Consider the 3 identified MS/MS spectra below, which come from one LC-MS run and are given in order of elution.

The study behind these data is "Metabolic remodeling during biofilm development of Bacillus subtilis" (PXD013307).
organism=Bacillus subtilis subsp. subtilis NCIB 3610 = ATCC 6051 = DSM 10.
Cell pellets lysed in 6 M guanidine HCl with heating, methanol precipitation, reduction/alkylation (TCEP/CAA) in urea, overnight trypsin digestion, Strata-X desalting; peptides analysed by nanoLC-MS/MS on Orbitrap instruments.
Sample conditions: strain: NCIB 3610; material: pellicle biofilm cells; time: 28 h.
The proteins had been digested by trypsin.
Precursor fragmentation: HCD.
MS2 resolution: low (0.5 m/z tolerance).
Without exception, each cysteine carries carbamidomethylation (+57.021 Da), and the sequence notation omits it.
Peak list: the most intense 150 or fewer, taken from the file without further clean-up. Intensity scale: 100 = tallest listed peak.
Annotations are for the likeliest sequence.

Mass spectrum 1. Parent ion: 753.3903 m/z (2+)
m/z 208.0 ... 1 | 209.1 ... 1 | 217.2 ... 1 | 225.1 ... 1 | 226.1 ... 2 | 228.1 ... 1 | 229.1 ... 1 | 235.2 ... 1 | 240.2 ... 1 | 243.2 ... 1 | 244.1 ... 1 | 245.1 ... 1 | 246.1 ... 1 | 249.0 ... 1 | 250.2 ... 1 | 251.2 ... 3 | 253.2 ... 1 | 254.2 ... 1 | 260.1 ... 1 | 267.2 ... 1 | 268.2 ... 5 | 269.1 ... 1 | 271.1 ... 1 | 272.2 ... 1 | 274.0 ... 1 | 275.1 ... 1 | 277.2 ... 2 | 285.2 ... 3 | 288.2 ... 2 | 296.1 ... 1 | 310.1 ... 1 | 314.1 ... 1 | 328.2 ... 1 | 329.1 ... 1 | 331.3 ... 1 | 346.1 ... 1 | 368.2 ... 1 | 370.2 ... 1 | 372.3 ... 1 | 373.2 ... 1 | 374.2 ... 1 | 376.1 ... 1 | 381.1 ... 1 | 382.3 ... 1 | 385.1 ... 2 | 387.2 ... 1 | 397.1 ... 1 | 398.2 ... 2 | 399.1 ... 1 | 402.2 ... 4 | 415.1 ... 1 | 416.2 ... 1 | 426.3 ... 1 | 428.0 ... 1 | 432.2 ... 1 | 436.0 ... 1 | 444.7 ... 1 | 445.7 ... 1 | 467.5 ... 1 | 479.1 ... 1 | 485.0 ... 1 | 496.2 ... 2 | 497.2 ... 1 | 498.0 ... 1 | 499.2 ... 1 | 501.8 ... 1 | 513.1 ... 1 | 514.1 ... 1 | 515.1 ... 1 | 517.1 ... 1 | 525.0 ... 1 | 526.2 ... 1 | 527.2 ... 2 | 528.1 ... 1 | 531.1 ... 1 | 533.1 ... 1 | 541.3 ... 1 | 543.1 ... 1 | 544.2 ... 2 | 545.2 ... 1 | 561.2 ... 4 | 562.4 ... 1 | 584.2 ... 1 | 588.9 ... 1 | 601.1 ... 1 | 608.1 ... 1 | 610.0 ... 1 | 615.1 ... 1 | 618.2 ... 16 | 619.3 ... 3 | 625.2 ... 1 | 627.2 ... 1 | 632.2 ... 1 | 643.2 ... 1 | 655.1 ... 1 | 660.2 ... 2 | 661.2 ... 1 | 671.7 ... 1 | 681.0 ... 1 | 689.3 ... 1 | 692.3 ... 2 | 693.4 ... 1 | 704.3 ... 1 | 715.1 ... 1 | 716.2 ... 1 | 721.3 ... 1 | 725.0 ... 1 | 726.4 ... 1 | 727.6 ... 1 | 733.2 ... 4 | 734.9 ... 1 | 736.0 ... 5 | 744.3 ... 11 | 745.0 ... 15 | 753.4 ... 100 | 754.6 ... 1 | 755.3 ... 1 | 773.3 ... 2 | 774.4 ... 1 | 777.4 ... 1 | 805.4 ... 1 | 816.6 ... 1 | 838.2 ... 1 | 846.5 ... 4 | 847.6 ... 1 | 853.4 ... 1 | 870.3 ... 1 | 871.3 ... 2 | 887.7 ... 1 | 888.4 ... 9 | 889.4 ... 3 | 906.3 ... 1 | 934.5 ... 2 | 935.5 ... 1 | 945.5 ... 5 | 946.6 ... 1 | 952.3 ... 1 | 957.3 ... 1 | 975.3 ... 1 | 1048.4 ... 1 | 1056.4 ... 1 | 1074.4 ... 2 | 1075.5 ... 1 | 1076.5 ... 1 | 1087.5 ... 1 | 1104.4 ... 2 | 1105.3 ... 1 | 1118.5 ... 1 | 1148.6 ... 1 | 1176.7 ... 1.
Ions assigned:
ion	m/z
y2+	288.2
y3+	402.2
y4+	531.1
y5+	618.2
y6+	733.2
y7+	846.5
y8+	945.5
y9+	1074.4
b2+	285.2
b3+	432.2
b4+	561.2
b5+	660.2
b6+	773.3
b7+	888.4
b8+	975.3
b9+	1104.4
y2-NH3+	271.1
y3-NH3+	385.1
y9-H2O+	1056.4
b2-H2O+	267.2
b2-NH3+	268.2
b3-NH3+	415.1
b4-NH3+	544.2
b5-NH3+	643.2
b7-NH3+	871.3
a4+	533.1
parent-H2O++	744.3
b4-NH3+ isotope	545.2
b4+ isotope	562.4
y5+ isotope	619.3
b5+ isotope	661.2
b6+ isotope	774.4
y7+ isotope	847.6
b7+ isotope	889.4
y8+ isotope	946.6
y9+ isotope	1075.5
b9+ isotope	1105.3
Best candidate: QRFEVIDSENLR - very high
Molecular formula: C64H104N20O22; Matched intensity: 33%; Cleavages seen: 9 of 11; Species: Bacillus subtilis; Measured neutral mass: 1504.766 Da; Order not fixed by the main ion series: Q1-R2, L11-R12

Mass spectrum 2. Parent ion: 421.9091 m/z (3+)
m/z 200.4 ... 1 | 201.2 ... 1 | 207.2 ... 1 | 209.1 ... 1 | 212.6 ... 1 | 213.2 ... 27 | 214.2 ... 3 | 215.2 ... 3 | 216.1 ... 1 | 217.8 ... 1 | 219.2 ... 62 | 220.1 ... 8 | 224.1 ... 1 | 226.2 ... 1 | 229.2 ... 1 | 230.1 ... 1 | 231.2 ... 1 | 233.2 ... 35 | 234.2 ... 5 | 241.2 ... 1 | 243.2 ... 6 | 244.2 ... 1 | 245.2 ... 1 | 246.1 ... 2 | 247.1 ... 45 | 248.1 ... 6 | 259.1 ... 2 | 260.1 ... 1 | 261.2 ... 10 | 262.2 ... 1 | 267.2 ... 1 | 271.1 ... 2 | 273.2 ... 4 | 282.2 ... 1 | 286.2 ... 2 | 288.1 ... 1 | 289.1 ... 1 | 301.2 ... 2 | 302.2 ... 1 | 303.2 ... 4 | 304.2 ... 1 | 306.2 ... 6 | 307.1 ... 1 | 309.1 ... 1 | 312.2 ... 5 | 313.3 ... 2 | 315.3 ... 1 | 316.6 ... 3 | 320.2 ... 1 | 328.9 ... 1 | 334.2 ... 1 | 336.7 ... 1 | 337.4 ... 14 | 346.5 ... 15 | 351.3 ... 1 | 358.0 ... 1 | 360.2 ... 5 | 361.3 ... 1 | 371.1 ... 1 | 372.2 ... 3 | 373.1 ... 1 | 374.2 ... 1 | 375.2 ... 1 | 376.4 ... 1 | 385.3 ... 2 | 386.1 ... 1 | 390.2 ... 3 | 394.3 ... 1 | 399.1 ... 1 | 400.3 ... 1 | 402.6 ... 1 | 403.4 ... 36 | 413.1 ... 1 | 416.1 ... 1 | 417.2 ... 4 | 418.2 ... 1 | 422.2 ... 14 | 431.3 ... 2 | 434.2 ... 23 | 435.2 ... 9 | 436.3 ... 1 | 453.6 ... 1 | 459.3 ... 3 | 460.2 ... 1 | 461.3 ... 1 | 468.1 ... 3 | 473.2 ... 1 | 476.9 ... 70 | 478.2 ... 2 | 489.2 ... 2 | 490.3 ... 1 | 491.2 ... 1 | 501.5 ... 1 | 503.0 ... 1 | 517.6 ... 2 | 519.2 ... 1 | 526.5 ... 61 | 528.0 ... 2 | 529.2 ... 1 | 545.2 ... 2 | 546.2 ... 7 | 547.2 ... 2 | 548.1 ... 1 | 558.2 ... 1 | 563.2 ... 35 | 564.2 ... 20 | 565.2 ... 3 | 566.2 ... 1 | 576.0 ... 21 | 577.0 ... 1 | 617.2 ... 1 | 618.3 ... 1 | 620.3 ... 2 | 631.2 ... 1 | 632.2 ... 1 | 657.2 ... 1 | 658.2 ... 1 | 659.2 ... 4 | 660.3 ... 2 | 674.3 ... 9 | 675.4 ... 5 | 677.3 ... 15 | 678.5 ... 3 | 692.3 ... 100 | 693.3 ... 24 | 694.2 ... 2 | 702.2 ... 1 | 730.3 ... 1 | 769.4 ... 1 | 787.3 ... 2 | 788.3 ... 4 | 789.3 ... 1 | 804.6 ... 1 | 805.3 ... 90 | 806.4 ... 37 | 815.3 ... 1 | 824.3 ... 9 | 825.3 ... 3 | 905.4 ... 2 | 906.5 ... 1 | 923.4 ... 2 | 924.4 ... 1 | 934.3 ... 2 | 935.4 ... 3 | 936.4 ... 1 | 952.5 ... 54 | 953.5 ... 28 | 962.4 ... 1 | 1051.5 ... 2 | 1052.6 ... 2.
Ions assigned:
ion	m/z
y2+	303.2
y3+	434.2
y4+	563.2
y5+	692.3
y5++	346.5
y6+	805.3
y6++	403.4
y7+	952.5
y7++	476.9
y8+	1051.5
y8++	526.5
y9++	576.0
b2+	213.2
b3+	312.2
b4+	459.3
y2-NH3+	286.2
y3-NH3+	417.2
y4-H2O+	545.2
y5-H2O+	674.3
y6-NH3+	788.3
y7-NH3+	935.4
a4+	431.3
y3-NH3+ isotope	418.2
y3+ isotope	435.2
b4+ isotope	460.2
y5+ isotope	693.3
y6-NH3+ isotope	789.3
y6+ isotope	806.4
y7-NH3+ isotope	936.4
y7+ isotope	953.5
y8+ isotope	1052.6
Best candidate: IVVFIEEMRK - very high
Molecular formula: C58H98N14O15S; Matched intensity: 63%; Cleavages seen: 8 of 9; Species: Bacillus subtilis; Measured neutral mass: 1262.705 Da; Order not fixed by the main ion series: R9-K10

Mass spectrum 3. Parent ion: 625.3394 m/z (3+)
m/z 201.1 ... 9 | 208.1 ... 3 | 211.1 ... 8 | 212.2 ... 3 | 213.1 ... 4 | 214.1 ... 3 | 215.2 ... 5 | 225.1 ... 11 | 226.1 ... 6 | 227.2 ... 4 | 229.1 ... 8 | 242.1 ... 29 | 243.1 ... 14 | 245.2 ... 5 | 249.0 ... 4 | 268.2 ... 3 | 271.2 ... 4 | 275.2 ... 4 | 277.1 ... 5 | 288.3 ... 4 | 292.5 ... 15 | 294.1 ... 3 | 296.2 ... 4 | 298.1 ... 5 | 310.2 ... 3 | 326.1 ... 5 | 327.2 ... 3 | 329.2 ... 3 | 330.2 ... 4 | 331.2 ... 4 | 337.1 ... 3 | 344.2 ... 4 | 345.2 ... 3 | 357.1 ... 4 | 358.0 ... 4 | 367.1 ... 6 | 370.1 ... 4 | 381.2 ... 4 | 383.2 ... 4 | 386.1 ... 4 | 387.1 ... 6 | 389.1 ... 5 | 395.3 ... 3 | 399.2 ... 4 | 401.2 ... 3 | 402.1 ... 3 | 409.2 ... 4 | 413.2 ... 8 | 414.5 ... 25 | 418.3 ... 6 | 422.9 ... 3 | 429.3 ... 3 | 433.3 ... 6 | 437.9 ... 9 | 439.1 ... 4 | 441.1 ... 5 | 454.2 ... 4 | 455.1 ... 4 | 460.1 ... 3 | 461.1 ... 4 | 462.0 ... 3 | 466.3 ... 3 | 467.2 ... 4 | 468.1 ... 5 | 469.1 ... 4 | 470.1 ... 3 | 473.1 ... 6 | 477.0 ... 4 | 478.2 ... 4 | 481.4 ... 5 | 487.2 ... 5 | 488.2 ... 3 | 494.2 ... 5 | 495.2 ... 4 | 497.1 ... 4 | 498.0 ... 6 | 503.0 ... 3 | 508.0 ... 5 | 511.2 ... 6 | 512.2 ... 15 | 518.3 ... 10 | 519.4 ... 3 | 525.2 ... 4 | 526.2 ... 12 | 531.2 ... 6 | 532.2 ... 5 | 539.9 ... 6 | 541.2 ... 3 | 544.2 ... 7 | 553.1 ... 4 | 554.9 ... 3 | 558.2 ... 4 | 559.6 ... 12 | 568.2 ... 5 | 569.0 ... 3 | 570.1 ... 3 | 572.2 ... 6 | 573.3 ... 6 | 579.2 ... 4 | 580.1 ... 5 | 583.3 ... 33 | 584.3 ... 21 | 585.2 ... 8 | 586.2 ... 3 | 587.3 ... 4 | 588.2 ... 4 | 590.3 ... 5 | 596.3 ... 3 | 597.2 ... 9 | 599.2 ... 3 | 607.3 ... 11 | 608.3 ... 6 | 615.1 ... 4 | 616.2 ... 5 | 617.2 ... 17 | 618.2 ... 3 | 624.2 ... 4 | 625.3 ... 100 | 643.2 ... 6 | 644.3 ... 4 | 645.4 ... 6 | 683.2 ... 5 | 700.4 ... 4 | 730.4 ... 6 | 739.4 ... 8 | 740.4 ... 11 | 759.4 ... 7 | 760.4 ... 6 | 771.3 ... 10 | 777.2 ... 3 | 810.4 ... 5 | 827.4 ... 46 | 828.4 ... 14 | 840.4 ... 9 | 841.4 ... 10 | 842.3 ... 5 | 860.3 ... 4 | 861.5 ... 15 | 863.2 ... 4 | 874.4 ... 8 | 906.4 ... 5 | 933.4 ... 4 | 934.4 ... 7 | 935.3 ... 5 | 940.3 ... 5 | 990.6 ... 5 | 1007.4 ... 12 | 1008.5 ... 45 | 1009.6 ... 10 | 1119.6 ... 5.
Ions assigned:
ion	m/z
y3+	275.2
y4+	461.1
y5+	518.3
y6+	617.2
y7+	730.4
y8+	827.4
y8++	414.5
b3+	242.1
b5+	370.1
b7+	572.2
b8+	643.2
b10+	771.3
b10++	386.1
b11+	934.4
y8-NH3+	810.4
y5+ isotope	519.4
y6+ isotope	618.2
y8+ isotope	828.4
b11+ isotope	935.3
Best candidate: VAAGAMAAAGYIPIVGWAGK - very high
Molecular formula: C87H136N22O22S; Matched intensity: 19%; Cleavages seen: 12 of 19; Species: Bacillus subtilis; Measured neutral mass: 1872.996 Da; Order not fixed by the main ion series: V1-A3, G4-A5, M6-A7, A9-G10, A18-K20